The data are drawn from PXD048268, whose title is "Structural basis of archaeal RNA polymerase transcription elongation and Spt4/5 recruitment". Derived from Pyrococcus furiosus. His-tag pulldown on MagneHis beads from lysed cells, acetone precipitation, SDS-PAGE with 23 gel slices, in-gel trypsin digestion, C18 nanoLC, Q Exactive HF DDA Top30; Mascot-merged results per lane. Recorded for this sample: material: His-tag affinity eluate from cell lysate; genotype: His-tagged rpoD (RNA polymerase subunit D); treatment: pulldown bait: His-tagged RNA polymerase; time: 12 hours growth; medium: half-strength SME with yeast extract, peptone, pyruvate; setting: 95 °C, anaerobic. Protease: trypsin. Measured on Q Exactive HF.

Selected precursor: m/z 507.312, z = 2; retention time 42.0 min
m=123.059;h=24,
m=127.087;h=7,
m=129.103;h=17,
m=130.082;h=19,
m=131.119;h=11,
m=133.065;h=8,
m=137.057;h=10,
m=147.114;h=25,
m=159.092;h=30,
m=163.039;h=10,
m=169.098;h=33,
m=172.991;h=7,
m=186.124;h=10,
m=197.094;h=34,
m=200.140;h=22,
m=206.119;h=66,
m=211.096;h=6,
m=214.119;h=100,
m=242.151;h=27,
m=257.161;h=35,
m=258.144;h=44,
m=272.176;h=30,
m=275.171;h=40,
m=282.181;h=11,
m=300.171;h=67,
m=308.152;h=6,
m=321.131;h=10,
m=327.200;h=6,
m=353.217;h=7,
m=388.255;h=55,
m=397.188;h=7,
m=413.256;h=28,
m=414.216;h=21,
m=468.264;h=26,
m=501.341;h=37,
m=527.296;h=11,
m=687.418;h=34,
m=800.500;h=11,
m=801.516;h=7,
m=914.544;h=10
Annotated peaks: {"214.119": "b2+", "300.171": "internal LW", "388.255": "y3+", "258.144": "y2-NH3+", "275.171": "y2+", "501.341": "y4+", "257.161": "y2-H2O+", "197.094": "b2-NH3+", "687.418": "y5+", "159.092": "immonium W", "272.176": "internal LW-CO", "413.256": "internal LWI", "242.151": "internal LQ", "147.114": "y1+", "414.216": "internal NLW", "129.103": "y1-H2O+", "800.500": "y6+", "527.296": "internal NLWI", "914.544": "y7+", "186.124": "a2+", "327.200": "b3+"}
Sequence: VNLWILQK [very strong, 99%]
Monoisotopic mass: 1012.6070 Da; Matched intensity: 70%; Source protein: Thermostable carboxypeptidase 1 (PF0456, Q8U3L0); Protein's organism: Pyrococcus furiosus; Residues the ladder does not order: none